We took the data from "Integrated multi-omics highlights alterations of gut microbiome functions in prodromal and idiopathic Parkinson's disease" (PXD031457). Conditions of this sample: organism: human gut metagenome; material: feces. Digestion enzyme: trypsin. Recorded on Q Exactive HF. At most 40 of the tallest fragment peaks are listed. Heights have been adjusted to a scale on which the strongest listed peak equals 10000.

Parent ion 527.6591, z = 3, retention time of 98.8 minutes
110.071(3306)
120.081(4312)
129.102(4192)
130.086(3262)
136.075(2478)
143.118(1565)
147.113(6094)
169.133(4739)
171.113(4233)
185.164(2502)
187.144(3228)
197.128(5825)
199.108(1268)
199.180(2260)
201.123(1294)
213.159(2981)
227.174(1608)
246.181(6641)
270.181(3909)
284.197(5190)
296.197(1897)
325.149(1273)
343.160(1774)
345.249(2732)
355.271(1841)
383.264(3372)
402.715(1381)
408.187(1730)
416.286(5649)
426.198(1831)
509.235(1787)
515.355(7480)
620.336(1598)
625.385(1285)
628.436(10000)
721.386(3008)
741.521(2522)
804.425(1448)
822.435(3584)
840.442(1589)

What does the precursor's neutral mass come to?
1579.955 Da = 3 × (m/z − 1.00728).

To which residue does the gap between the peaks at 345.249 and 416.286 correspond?
Subtraction gives 71.037, which matches the residue mass of alanine (A) (71.037).

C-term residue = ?
Lysine, K.

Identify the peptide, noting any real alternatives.
VPVPTGSTTILVAVVK
Confidence in the match: firm, 99%

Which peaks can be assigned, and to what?
- 628.436: y6
- 515.355: y5
- 246.181: y2
- 147.113: y1
- 197.128: b2
- 416.286: y4
- 284.197: internal LVA
- 169.133: a2
- 171.113: internal VA
- 129.102: y1-H2O
- 270.181: internal VAV
- 822.435: b9-H2O
- 383.264: internal LVAV
- 130.086: y1-NH3
- 721.386: b8-H2O
- 213.159: internal LV
- 345.249: y3
- 741.521: y7
- 185.164: internal LV-CO
- 199.180: internal IL-CO
- 296.197: b3
- 343.160: internal PTGS
- 227.174: internal IL
- 620.336: b7-H2O
- 840.442: b9
- 143.118: internal VA-CO
- 199.108: internal PT